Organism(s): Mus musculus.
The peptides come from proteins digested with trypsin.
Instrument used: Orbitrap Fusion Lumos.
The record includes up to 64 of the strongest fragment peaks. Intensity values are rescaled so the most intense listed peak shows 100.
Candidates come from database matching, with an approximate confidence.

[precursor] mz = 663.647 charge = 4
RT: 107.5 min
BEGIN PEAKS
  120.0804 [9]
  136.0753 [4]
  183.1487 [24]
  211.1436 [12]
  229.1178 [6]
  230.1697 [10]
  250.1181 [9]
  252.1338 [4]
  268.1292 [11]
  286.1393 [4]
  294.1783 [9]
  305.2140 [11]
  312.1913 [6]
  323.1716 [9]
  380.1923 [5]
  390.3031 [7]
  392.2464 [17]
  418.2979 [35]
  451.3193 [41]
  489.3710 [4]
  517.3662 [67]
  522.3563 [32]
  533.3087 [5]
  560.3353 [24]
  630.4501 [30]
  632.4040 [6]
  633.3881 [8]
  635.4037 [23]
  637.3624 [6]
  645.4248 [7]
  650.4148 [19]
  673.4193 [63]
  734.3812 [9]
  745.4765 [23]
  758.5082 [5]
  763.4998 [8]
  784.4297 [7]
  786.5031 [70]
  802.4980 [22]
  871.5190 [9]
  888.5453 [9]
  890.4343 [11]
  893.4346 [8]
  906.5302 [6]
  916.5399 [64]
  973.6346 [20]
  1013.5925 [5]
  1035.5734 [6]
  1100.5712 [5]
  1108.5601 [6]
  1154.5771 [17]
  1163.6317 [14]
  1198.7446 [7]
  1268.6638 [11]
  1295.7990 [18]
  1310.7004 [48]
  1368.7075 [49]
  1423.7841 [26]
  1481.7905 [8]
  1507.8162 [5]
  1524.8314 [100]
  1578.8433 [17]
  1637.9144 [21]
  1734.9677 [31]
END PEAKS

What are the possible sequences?
(tmtpro)-SPALLPSTVEGPPGAPLLQAK(tmtpro) [99%]

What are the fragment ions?
internal-GPP at 252.1338; internal-PST-18 at 268.1292; internal-PST at 286.1393; whole tag at 305.2140; internal-PPGA at 323.1716; b1 at 392.2464; y1 at 451.3193; y2 at 522.3563; internal-PPGAPL at 533.3087; b3 at 560.3353; y3-18 at 632.4040; y3-17 at 633.3881; a4 at 645.4248; y3 at 650.4148; b4 at 673.4193; a5 at 758.5082; y4 at 763.4998; b5 at 786.5031; y6 at 973.6346; y9 at 1198.7446; y10 at 1295.7990

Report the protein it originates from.
182 kDa tankyrase-1-binding protein (Tnks1bp1, P58871), residues 568 to 588.

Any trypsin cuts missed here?
No missed sites.